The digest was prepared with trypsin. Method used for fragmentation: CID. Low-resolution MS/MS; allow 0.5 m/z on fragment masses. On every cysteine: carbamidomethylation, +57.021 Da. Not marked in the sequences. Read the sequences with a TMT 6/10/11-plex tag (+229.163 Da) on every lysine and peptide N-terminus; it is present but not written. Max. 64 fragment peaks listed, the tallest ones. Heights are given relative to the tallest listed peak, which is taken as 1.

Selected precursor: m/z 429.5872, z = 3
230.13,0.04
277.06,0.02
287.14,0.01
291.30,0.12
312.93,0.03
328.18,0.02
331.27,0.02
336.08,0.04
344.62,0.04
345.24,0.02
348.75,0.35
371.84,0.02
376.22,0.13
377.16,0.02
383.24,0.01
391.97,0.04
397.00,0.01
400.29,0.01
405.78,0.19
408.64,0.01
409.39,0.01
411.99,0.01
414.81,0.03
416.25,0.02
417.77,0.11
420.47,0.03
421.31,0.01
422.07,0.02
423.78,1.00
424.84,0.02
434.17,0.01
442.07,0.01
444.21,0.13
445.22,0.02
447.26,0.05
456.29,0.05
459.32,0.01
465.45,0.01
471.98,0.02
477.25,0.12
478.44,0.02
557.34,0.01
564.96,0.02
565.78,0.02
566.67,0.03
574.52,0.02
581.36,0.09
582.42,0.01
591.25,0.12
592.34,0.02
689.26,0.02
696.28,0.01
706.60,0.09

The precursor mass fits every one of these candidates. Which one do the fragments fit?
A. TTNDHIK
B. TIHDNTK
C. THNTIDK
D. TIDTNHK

(B)
Matched ions (b and y): 4 for A, 13 for B, 6 for C and 6 for D.

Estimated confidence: 0.99
Peak labels:
291.30,b3++
344.62,y4-H2O++
348.75,b4++
376.22,y1
377.16,y1 M+1
405.78,b5++
423.78,p-H2O+++
444.21,b2
445.22,b2 M+1
447.26,b6-H2O++
456.29,b6++
477.25,y2
478.44,y2 M+1
581.36,b3
582.42,b3 M+1
591.25,y3
592.34,y3 M+1